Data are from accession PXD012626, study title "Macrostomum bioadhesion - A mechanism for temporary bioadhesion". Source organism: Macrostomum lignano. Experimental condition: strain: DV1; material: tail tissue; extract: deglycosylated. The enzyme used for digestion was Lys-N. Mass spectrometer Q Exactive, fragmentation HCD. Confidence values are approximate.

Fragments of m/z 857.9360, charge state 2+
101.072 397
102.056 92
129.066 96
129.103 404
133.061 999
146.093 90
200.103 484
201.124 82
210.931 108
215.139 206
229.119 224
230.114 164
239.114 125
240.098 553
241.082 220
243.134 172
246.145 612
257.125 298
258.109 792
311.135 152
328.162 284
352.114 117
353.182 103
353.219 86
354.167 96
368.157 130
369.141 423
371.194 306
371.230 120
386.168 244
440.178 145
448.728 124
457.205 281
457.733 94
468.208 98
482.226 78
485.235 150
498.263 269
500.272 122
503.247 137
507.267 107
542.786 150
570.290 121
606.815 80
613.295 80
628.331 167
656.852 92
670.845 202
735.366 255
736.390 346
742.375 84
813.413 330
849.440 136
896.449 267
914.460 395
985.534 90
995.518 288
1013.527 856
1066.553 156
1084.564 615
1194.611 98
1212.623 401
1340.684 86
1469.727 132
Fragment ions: y1 at 133.061 | b10 at 1013.527 | int EQ at 258.109 | b11 at 1084.564 | y2 at 246.145 | int EQ-H2O at 240.098 | int AQ at 200.103 | b12 at 1212.623 | Imm-Q at 101.072 | b9 at 914.460 | b8 at 813.413 | int QEL at 371.194 | int QQ at 257.125 | b10-H2O at 995.518 | int AQQ at 328.162 | int AQQE at 457.205 | b10-H2O++ at 498.263 | b9-H2O at 896.449 | b14++ at 735.366 | int QQE at 386.168 | y2-NH3 at 229.119 | int LE-CO at 215.139 | b13++ at 670.845 | int LE at 243.134 | b5 at 628.331 | int GAT at 230.114 | b11-H2O at 1066.553 | b11++ at 542.786 | y4-H2O at 485.235 | y4 at 503.247 | b14 at 1469.727 | int QQE-H2O at 368.157 | b9-H2O++ at 448.728 | b4 at 500.272 | b3 at 371.230 | b10++ at 507.267 | int QEL-H2O at 353.182 | b12-H2O at 1194.611 | int GA at 129.066 | b9++ at 457.733 | Imm-E at 102.056 | a10 at 985.534 | b13 at 1340.684 | b3-H2O at 353.219 | b7 at 742.375 | int TV at 201.124 | y5-H2O at 613.295 | b12++ at 606.815
Potential peptides:
  KLEEQGGATVAQQELN (0.99)
PTMs: none
Formula: C71H119N21O28
Calculated monoisotopic mass: 1713.8533 Da
Matched intensity: 82%
Cleavages seen: 12 of 15
Neutral mass: 1713.857 Da
Residues whose order the peaks leave open: K1-E3